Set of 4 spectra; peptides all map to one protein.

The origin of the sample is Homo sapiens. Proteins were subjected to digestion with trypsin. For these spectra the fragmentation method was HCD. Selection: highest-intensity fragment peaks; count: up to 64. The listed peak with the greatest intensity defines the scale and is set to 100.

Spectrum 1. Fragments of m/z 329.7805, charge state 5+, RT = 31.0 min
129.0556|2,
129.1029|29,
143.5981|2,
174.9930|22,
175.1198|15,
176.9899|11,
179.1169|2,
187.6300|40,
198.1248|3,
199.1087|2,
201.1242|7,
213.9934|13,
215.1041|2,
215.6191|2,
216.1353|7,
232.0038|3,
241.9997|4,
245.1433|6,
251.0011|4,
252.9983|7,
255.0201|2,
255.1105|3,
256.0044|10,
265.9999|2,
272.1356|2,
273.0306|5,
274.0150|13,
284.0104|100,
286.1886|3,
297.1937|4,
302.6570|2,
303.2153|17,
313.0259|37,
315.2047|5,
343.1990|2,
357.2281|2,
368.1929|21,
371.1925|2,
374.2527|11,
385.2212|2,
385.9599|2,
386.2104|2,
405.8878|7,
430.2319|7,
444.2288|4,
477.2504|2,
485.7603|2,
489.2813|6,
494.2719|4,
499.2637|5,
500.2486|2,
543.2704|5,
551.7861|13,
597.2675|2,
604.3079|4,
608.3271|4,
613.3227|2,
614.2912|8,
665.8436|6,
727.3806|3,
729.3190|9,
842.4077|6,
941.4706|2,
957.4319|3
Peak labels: 175.1198 y1; 303.2153 y2; 374.2527 y3; 187.6300 y3 2+; 489.2813 y4; 245.1433 y4 2+; 604.3079 y5; 302.6570 y5 2+; 494.2719 y8 2+; 551.7861 y9 2+; 368.1929 y9 3+; 608.3271 y10 2+; 405.8878 y10 3+; 665.8436 y11 2+; 444.2288 y11 3+; 477.2504 y12 3+; 216.1353 b2; 315.2047 b3; 430.2319 b4; 215.6191 b4 2+; 286.1886 y2-NH3; 143.5981 y2-NH3 2+; 357.2281 y3-NH3; 179.1169 y3-NH3 2+; 485.7603 y8-NH3 2+; 543.2704 y9-NH3 2+; 198.1248 b2-H2O; 199.1087 b2-NH3; 297.1937 b3-H2O; 343.1990 internal KVD; 385.2212 internal LDR; 499.2637 internal DRLN; 500.2486 internal DLDR
First choice: SKVDLDRLNDDAKR
ID confidence: confident, 99%

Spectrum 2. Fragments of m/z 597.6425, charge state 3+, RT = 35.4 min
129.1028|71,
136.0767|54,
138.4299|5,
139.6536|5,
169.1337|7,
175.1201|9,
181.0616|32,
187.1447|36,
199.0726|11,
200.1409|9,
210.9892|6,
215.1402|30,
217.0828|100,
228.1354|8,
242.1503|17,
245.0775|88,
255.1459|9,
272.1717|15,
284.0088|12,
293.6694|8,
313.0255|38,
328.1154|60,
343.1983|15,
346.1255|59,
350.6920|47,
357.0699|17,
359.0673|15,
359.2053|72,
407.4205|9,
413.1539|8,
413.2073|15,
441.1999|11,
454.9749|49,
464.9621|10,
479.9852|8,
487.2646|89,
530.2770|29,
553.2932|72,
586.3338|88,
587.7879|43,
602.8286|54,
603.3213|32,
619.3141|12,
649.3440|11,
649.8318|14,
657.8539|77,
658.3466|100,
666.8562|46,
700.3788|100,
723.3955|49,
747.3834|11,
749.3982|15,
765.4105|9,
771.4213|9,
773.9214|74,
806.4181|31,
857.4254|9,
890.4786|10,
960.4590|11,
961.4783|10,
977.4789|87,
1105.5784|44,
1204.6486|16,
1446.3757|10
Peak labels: 175.1201 y1; 272.1717 y2; 359.2053 y3; 487.2646 y4; 586.3338 y5; 293.6694 y5 2+; 749.3982 y6; 806.4181 y7; 977.4789 y9; 1105.5784 y10; 553.2932 y10 2+; 1204.6486 y11; 602.8286 y11 2+; 666.8562 y12 2+; 723.3955 y13 2+; 773.9214 y14 2+; 245.0775 b2; 346.1255 b3; 255.1459 y2-NH3; 960.4590 y9-NH3; 657.8539 y12-H2O 2+; 658.3466 y12-NH3 2+; 765.4105 y14-NH3 2+; 328.1154 b3-H2O; 441.1999 b4-H2O; 217.0828 a2; 187.1447 internal TI-CO; 200.1409 internal QV-CO; 215.1402 internal TI; 228.1354 internal QV; 242.1503 internal IQ; 343.1983 internal TIQ; 136.0767 imm Y
First choice: DETIQVKGNGYVQSPR
ID confidence: confident, 99%

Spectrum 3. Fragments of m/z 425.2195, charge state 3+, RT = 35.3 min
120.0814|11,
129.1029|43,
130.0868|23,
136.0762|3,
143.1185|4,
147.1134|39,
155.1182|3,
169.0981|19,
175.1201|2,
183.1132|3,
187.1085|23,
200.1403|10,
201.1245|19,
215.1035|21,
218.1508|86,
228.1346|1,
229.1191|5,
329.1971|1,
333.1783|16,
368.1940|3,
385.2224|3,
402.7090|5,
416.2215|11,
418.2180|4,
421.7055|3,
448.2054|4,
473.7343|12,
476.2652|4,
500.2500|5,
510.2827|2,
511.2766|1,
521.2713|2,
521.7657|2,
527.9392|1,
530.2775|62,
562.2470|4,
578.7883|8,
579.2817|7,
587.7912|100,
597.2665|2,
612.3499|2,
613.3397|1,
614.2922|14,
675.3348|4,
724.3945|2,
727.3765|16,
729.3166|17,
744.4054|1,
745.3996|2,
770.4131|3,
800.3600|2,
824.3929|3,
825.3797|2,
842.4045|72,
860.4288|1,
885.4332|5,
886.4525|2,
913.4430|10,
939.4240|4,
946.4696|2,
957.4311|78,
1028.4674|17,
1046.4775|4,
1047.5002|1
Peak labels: 147.1134 y1; 218.1508 y2; 333.1783 y3; 448.2054 y4; 562.2470 y5; 675.3348 y6; 416.2215 y7 2+; 946.4696 y8; 473.7343 y8 2+; 530.2775 y9 2+; 587.7912 y10 2+; 215.1035 b2; 129.1029 y1-H2O; 130.0868 y1-NH3; 200.1403 y2-H2O; 201.1245 y2-NH3; 521.2713 y9-H2O 2+; 521.7657 y9-NH3 2+; 578.7883 y10-H2O 2+; 579.2817 y10-NH3 2+; 187.1085 a2; 228.1346 internal LN; 229.1191 internal DL; 385.2224 internal LDR; 500.2500 internal DLDR
First choice: VDLDRLNDDAK
ID confidence: confident, 99%

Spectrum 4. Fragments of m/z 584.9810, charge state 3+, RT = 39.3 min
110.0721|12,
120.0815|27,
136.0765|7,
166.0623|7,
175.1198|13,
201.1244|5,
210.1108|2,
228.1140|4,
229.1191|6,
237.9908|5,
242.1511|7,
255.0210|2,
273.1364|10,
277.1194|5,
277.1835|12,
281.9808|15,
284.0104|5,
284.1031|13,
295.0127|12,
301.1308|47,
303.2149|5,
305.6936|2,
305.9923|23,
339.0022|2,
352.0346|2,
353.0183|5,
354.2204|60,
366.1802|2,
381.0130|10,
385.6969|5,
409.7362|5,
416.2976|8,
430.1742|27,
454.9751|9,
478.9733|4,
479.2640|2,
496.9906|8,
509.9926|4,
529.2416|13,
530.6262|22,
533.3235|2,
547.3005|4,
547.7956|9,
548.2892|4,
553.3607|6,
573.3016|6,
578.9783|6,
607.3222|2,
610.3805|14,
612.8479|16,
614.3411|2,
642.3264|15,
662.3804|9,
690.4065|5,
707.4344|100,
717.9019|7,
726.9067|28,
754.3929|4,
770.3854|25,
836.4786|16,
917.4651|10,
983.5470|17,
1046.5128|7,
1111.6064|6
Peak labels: 175.1198 y1; 303.2149 y2; 416.2976 y3; 553.3607 y4; 277.1835 y4 2+; 610.3805 y5; 305.6936 y5 2+; 707.4344 y6; 354.2204 y6 2+; 836.4786 y7; 983.5470 y8; 1111.6064 y9; 612.8479 y10 2+; 662.3804 y11 2+; 726.9067 y12 2+; 530.6262 y13 3+; 301.1308 b2; 430.1742 b3; 529.2416 b4; 642.3264 b5; 770.3854 b6; 385.6969 b6 2+; 690.4065 y6-NH3; 409.7362 y7-H2O 2+; 547.3005 y9-H2O 2+; 547.7956 y9-NH3 2+; 717.9019 y12-H2O 2+; 273.1364 a2; 578.9783 parent-H2O 3+; 201.1244 internal EV-CO; 229.1191 internal EV; 242.1511 internal LQ; 277.1194 internal FE; 366.1802 internal HEV; 479.2640 internal HEVL; 533.3235 internal PGHIK; 110.0721 imm H; 120.0815 imm F; 136.0765 imm Y
First choice: YHEVLQFEPGHIKR
ID confidence: confident, 99%

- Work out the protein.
  Platelet-derived growth factor D (PDGFD, Q9GZP0).

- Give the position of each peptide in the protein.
  DETIQVKGNGYVQSPR (53-68), SKVDLDRLNDDAKR (256-269), VDLDRLNDDAK (258-268), YHEVLQFEPGHIKR (327-340).

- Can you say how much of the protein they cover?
  12% of the protein: 44 of 370 residues.